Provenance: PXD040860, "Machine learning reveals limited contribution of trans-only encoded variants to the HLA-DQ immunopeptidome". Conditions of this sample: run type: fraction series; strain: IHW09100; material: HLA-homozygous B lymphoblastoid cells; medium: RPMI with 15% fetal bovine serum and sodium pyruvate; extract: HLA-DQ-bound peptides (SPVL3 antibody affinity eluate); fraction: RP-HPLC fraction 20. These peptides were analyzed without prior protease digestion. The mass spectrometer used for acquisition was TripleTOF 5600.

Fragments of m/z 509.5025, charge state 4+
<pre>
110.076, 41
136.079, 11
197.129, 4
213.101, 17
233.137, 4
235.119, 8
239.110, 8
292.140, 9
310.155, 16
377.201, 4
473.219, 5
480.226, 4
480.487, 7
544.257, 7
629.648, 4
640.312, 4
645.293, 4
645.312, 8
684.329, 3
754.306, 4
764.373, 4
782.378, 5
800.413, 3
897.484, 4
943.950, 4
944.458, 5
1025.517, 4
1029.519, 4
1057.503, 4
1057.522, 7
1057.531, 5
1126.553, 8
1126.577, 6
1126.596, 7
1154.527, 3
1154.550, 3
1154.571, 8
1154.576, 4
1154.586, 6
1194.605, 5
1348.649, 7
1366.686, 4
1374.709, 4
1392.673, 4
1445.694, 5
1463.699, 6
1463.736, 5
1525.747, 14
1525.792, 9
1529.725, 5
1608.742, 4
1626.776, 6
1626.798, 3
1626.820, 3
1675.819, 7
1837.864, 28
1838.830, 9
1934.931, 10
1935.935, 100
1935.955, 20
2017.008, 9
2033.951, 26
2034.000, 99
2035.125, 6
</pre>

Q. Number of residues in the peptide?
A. 18 residues in total.

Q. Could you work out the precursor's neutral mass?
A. 2033.981 Da, found by subtracting 1.00728 from the m/z and multiplying the difference by 4.

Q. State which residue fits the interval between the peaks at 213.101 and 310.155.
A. Delta = 97.054; match: proline (P) (residue mass 97.053).

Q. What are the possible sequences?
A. VPYGRIYFAGEHTAYPHG
P(correct): 0.99
Close rivals: none in contention

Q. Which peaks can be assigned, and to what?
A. 1935.935 [y17], 213.101 [y2], 310.155 [y3], 136.079 [Imm-Y], 292.140 [y3-H2O], 645.312 [y6], 544.257 [y5], 1675.819 [y15], 473.219 [y4], 782.378 [y7], 197.129 [b2], 377.201 [internal-YGR]

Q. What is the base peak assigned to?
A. The ion observed at m/z 1935.935 is y17. It represents the last 17 residues (PYGRIYFAGEHTAYPHG), charge 1+.

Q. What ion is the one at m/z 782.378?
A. The peak at m/z 782.378 is y7: the last 7 residues (HTAYPHG), charge 1+.

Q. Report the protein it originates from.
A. L-amino-acid oxidase (IL4I1, Q96RQ9), residues 471 to 488.